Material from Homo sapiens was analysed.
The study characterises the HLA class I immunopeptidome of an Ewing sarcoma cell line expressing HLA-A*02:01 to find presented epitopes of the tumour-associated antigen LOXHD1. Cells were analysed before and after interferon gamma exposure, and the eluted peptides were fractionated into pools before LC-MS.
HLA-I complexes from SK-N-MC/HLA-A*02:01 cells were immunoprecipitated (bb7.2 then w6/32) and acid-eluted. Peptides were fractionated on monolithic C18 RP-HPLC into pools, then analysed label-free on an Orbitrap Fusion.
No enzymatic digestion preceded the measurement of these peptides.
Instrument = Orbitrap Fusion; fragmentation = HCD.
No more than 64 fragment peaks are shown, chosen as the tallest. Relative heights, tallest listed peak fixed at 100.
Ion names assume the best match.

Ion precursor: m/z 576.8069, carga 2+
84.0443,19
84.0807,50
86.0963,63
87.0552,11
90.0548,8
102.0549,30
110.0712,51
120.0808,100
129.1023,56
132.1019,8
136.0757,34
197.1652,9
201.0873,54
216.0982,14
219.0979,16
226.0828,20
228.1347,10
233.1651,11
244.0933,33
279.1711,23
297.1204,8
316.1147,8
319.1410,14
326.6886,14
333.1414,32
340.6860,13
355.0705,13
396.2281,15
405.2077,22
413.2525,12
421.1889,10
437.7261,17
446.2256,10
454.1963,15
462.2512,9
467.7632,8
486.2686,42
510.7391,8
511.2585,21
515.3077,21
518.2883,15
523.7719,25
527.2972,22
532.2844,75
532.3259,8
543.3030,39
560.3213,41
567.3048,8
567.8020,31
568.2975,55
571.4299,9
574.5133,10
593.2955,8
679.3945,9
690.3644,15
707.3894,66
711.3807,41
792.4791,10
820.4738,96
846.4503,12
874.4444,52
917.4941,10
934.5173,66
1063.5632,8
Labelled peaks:
| m/z | ion |
|---|---|
| 84.04 | Imm-E-H2O |
| 84.08 | Imm-K-NH3 |
| 86.10 | Imm-L/I |
| 87.06 | Imm-N |
| 90.05 | y1 |
| 102.05 | Imm-E |
| 120.08 | Imm-F |
| 201.09 | y2-H2O |
| 216.10 | internal NE-CO |
| 219.10 | y2 |
| 226.08 | internal NE-H2O |
| 228.13 | internal IN |
| 244.09 | internal NE |
| 316.11 | y3-NH3 |
| 319.14 | internal GNF |
| 333.14 | y3 |
| 396.23 | b4-NH3 |
| 413.25 | b4 |
| 446.23 | y4 |
| 467.76 | b8^2 |
| 523.77 | b9-NH3^2 |
| 532.28 | b9^2 |
| 532.33 | a5 |
| 560.32 | b5 |
| 567.80 | precursor-H2O^2 |
| 568.30 | precursor-NH3^2 |
| 593.30 | y5 |
| 679.39 | a6 |
| 690.36 | b6-NH3 |
| 707.39 | b6 |
| 792.48 | a7 |
| 820.47 | b7 |
| 917.49 | b8-NH3 |
| 934.52 | b8 |
| 1063.56 | b9 |
Top candidate: KLGNFFINEA [near certain]
Modified residues: none; Chemical formula: C54H81N13O15; Monoisotopic mass: 1151.5975 Da; Precursor mass error: +1.5 ppm; Explained intensity: 63%; Backbone bonds with an ion: 6 of 9; Source protein: Serine/threonine-protein kinase PLK2 (PLK2, Q9NYY3); Residues whose order the peaks leave open: K1-N4